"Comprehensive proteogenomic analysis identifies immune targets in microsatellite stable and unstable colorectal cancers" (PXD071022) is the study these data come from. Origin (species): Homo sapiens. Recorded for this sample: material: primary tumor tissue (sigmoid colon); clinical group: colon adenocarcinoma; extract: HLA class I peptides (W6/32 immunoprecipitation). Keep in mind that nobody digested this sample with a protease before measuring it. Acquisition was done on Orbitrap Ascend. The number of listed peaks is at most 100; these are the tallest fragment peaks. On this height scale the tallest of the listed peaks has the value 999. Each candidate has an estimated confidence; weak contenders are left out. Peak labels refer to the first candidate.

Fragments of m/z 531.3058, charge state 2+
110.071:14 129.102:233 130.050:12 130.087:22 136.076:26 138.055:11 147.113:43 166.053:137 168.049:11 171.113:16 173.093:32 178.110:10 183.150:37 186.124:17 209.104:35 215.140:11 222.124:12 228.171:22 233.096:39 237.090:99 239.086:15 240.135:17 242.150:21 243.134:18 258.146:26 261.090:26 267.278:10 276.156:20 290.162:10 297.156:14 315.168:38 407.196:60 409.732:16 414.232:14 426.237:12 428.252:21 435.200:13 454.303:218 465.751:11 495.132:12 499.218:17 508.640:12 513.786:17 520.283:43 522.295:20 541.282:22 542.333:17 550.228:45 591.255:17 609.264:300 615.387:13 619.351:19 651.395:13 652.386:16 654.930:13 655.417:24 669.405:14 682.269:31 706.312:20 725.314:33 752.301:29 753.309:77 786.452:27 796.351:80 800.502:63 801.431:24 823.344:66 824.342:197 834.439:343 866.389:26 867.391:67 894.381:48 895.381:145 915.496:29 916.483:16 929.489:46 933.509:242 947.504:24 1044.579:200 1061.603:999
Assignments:
129.102	y1-H2O
130.087	y1-NH3
147.113	y1
228.171	b2
258.146	y2-H2O
276.156	y2
297.156	internal VSQ-H2O
315.168	internal VSQ
407.196	y3
426.237	b4-NH3
428.252	internal SQVI
520.283	y4
522.295	precursor-H2O^2+
542.333	b5
619.351	y5
655.417	b6
786.452	b7
834.439	y7
915.496	b8
916.483	y8-NH3
933.509	y8
1061.603	precursor
Candidate peptides:
  KVSQVIMEK	99%
Modified residues: none | Theoretical neutral mass: 1060.5951 Da | Precursor error: +1.9 ppm | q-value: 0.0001 | From protein: PC4 and SFRS1-interacting protein (PSIP1, O75475) | Protein positions: 407-415 | Species: Homo sapiens | Neutral mass: 1060.597 Da | Stretches of unproven order: S3-Q4
Probable co-eluting peptide: RYDDMAAAM[Oxidation], 2+, precursor 530.22. Ions: y1 166.053, y2 237.090, b3 435.200, b4 550.228, b6 752.301, b7 823.344, b8 894.381